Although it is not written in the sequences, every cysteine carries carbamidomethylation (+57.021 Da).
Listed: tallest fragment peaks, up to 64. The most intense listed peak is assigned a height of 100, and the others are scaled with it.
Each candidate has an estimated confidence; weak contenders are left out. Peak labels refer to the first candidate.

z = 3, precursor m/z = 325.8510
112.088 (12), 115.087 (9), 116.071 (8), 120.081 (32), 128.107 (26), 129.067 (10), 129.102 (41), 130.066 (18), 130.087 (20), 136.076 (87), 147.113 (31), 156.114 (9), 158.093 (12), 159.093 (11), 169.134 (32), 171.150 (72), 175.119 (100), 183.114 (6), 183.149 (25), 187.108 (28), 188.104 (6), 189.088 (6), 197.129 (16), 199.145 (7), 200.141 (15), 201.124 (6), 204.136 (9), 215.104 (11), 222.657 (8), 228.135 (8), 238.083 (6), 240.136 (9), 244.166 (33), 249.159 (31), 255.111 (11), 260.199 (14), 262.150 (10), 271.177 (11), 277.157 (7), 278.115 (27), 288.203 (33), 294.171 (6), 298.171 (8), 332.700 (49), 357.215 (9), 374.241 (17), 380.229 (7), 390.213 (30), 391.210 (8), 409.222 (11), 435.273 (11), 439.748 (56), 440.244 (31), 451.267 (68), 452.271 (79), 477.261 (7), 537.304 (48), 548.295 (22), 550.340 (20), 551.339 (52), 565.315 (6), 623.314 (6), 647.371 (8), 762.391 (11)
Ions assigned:
175.119	y1
332.700	y5++
390.213	y6++
439.748	y7++
197.129	b2
158.093	y1-NH3
477.261	y3-NH3
548.295	y4-NH3
647.371	y5-NH3
762.391	y6-NH3
169.134	a2
391.210	int. AYR
112.088	imm. R-NH3
136.076	imm. Y
Top candidate: PVDVAYRR (confidence 99%)
PTMs: none; Elemental formula: C43H70N14O12; Calculated mass: 974.5298 Da; Explained intensity: 31%; Cleavage: one end was not made by the enzyme; Order taken from the database: V4-R7

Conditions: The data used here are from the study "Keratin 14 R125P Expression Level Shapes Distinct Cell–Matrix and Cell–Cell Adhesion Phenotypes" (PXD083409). The sample material stems from Homo sapiens. The sample: material: integrin adhesion complexes from keratinocytes; time: 72 h culture; extract: DTBP-crosslinked integrin adhesion complex isolation, in-gel trypsin digestion. The proteins underwent trypsin digestion. Measurements were performed with Q Exactive HF as the instrument.